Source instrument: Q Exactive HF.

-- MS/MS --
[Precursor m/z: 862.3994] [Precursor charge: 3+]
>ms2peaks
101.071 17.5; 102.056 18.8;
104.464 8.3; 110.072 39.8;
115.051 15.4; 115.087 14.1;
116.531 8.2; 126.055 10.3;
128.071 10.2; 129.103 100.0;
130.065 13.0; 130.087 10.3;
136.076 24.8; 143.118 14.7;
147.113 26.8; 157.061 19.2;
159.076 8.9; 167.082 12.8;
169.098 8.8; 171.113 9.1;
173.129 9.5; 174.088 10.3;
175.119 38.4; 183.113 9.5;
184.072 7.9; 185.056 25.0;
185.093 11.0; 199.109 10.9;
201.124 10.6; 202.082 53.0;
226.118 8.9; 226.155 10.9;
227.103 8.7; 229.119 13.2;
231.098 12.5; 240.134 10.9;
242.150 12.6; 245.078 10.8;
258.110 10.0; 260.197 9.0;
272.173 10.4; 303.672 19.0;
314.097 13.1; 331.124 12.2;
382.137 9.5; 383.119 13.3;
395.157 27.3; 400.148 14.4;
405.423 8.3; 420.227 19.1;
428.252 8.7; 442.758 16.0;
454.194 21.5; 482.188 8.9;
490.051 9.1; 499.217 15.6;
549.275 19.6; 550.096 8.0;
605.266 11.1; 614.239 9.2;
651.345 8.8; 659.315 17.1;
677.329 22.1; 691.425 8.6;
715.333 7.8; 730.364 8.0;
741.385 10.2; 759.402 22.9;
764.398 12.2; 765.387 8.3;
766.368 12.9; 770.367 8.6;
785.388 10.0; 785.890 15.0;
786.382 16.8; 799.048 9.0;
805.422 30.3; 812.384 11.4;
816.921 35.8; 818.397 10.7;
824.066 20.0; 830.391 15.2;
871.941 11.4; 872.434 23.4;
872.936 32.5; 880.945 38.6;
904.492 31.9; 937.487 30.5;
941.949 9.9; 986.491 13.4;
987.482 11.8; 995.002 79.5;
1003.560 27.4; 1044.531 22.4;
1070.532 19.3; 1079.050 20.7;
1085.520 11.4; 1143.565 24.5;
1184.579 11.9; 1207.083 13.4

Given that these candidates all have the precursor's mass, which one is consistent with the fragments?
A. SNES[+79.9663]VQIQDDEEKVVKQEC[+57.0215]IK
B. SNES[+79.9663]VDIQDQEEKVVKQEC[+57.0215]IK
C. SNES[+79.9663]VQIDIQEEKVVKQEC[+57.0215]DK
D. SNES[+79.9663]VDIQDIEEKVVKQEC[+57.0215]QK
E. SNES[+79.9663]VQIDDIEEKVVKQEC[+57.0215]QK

SNES[+79.9663]VDIQDQEEKVVKQEC[+57.0215]IK, option B. Totals of matched b and y ions: 12 for A, 16 for B, 6 for C, 9 for D and 7 for E.

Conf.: 0.99
Peaks accounted for: 101.071 immonium Q | 102.056 immonium E | 129.103 y1-H2O | 130.087 y1-NH3 | 147.113 y1 | 174.088 a2 | 184.072 b2-H2O | 185.056 b2-NH3 | 201.124 internal-DI-CO | 202.082 b2 | 229.119 internal-DI | 242.150 internal-IQ | 258.110 internal-QE | 260.197 y2 | 314.097 b3-NH3 | 331.124 b3 | 400.148 b4-H3PO4 | 420.227 y3 | 499.217 b5-H3PO4 | 549.275 y4 | 614.239 b6-H3PO4 | 659.315 y5-H2O | 677.329 y5 | 759.402 y12++ | 805.422 y6 | 816.921 y13++ | 871.941 y14-H2O++ | 872.434 y14-NH3++ | 872.936 y14-NH3++ 13C | 880.945 y14++ | 904.492 y7 | 937.487 y15++ | 986.491 y16-NH3++ | 995.002 y16++ | 1003.560 y8 | 1044.531 y17++ | 1079.050 y18-H3PO4++ | 1143.565 y19-H3PO4++